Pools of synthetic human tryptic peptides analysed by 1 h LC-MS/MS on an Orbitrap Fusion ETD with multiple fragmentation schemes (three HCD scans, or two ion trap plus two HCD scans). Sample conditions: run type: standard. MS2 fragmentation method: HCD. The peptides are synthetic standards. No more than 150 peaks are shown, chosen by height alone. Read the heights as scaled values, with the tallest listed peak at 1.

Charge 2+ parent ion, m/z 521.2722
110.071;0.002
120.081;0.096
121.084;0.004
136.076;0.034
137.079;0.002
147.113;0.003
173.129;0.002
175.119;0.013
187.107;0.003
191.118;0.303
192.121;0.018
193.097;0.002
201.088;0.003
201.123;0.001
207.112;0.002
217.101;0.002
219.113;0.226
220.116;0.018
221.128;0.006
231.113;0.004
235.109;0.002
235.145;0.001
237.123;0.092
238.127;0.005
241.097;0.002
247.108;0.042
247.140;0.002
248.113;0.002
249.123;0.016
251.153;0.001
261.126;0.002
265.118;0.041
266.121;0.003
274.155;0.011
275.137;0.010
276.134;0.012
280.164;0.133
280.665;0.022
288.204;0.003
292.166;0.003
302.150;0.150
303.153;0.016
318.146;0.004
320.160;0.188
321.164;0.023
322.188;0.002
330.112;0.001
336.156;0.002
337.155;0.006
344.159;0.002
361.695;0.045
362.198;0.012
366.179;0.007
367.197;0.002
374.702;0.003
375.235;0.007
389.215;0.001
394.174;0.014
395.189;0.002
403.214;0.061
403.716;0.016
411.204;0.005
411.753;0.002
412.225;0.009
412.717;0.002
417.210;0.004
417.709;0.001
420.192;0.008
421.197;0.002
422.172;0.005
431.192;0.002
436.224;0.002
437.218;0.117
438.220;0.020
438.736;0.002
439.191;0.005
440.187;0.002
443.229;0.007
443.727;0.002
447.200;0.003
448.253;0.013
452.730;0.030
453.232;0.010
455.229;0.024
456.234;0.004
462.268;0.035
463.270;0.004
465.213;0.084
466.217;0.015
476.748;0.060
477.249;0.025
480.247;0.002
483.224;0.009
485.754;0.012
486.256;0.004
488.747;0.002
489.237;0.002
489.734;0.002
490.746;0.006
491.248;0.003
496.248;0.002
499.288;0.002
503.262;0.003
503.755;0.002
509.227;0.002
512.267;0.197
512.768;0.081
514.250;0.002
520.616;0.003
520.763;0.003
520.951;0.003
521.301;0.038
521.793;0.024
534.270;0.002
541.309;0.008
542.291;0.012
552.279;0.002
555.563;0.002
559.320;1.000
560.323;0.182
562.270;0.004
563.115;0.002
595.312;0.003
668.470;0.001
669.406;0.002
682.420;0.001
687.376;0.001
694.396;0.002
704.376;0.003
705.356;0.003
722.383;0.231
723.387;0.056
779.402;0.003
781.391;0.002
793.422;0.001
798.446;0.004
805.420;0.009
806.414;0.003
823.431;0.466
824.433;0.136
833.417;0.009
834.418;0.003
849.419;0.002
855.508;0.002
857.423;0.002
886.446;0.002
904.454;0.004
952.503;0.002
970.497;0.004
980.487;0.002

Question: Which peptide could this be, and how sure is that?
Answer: AFTYPSSLR
Assignment confidence: near certain, 99%

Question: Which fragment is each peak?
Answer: imm. F = 120.08 | imm. F 13C = 121.08 | imm. Y = 136.08 | imm. Y 13C = 137.08 | internal SL-28 = 173.13 | y1 = 175.12 | a2 = 191.12 | a2 13C = 192.12 | internal SL = 201.12 | b2 = 219.11 | b2 13C = 220.12 | internal FT-28 = 221.13 | internal FT-18 = 231.11 | internal TY-28 = 237.12 | internal TY-28 13C = 238.13 | internal TY-18 = 247.11 | internal TY-18 13C = 248.11 | internal FT = 249.12 | internal YP = 261.13 | internal TY = 265.12 | internal TY 13C = 266.12 | y5(2+) = 280.16 | y5(2+) 13C = 280.67 | y2 = 288.20 | a3 = 292.17 | b3-18 = 302.15 | b3-18 13C = 303.15 | b3 = 320.16 | b3 13C = 321.16 | y6(2+) = 361.70 | y6(2+) 13C = 362.20 | y3 = 375.24 | y7-18(2+) = 403.21 | y7-18(2+) 13C = 403.72 | a4 = 455.23 | a4 13C = 456.23 | y4 = 462.27 | y4 13C = 463.27 | b4-18 = 465.21 | b4-18 13C = 466.22 | y8-18(2+) = 476.75 | y8-18(2+) 13C = 477.25 | b4 = 483.22 | y8(2+) = 485.75 | y8(2+) 13C = 486.26 | precursor-18(2+) = 512.27 | precursor-18(2+) 13C = 512.77 | y5-18 = 541.31 | y5-17 = 542.29 | y5 = 559.32 | y5 13C = 560.32 | b5-18 = 562.27 | y6-18 = 704.38 | y6-17 = 705.36 | y6 = 722.38 | y6 13C = 723.39 | y7-18 = 805.42 | y7 = 823.43 | y7 13C = 824.43 | b8-18 = 849.42 | y8 = 970.50

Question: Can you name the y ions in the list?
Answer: y1, y2, y3, y4, y5, y6, y7 and y8.

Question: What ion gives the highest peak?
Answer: The peak at m/z 559.320 belongs to y5, i.e. the last 5 residues (PSSLR), charge 1+.